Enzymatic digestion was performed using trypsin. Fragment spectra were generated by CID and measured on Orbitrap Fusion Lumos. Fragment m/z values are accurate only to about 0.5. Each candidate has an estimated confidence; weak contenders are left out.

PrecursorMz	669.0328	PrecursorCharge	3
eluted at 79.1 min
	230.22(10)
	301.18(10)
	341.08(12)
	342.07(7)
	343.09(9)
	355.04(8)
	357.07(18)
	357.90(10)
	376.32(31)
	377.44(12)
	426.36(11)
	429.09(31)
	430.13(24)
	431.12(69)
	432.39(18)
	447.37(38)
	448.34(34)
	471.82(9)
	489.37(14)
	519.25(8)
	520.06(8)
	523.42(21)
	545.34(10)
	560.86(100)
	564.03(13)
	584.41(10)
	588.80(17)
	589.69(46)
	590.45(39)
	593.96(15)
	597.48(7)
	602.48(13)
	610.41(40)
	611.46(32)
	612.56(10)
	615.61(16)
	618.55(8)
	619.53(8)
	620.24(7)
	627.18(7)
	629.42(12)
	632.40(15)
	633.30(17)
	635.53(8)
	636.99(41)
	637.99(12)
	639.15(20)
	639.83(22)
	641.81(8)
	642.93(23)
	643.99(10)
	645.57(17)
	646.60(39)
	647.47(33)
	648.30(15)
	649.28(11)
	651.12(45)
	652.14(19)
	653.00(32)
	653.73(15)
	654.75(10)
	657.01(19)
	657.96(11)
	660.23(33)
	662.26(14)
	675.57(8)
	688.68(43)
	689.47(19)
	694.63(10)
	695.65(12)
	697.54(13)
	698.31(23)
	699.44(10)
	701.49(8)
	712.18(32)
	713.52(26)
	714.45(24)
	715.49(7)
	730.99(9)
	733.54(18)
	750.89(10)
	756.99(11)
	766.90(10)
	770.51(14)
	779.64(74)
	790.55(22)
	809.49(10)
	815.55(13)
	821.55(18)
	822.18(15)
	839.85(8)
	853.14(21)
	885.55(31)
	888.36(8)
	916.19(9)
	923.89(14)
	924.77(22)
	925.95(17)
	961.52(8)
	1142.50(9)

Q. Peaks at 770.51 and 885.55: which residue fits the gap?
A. Measured gap 115.04 versus residue mass 115.03: a match to aspartate (D).

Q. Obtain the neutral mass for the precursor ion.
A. 2004.077 Da, obtained as 3 × (m/z − 1.00728).

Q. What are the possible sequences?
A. [TMT6plex]-AFPPGADGAELAPRPGPR (confidence 99%)

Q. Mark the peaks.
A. 560.86 = y_11++; 779.64 = y_16++; 712.18 = b_13++; 885.55 = b_7+; 790.55 = b_14++; 853.14 = y_17++; 770.51 = b_6+; 426.36 = y_4+; 301.18 = b_1+; 545.34 = b_3+; 916.19 = b_17++; 1142.50 = b_10+; 730.99 = y_15++; 618.55 = y_12++

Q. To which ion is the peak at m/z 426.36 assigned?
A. At m/z 426.36 the ion is y_4+, which denotes the last 4 residues (PGPR), charge 1+.

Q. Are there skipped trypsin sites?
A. None.

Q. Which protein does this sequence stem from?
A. Coiled-coil domain-containing protein 117 (CCDC117, Q8IWD4), residues 31 to 48.

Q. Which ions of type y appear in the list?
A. y4, y11, y12, y15, y16 and y17.